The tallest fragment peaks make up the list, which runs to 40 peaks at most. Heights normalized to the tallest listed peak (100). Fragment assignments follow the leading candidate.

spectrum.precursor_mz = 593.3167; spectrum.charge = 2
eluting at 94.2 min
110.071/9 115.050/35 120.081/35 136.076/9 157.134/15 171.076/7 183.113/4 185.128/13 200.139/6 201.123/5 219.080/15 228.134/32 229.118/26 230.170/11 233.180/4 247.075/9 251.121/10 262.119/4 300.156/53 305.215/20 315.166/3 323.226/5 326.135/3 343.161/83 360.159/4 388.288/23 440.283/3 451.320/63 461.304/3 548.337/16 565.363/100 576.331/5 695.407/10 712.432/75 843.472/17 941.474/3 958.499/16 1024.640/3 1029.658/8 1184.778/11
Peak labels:
- 451.320: y1
- 712.432: y3
- 843.472: y4
- 229.118: b2
- 343.161: b3
- 695.407: y3-NH3
- 326.135: b3-NH3
- 201.123: a2
- 315.166: a3
- 262.119: int(NF)
- 120.081: imm. F
- 305.215: whole tag
Proposed sequence: LDNMNFK[TMTpro]
Match confidence: 70%
Also possible: LDNMFNK[TMTpro] - 20%
The peaks leave doubt about the order of one residue pair.

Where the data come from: Sample from Rattus norvegicus. Peptides were generated by digestion with trypsin. Note that the instrument was Q Exactive HF.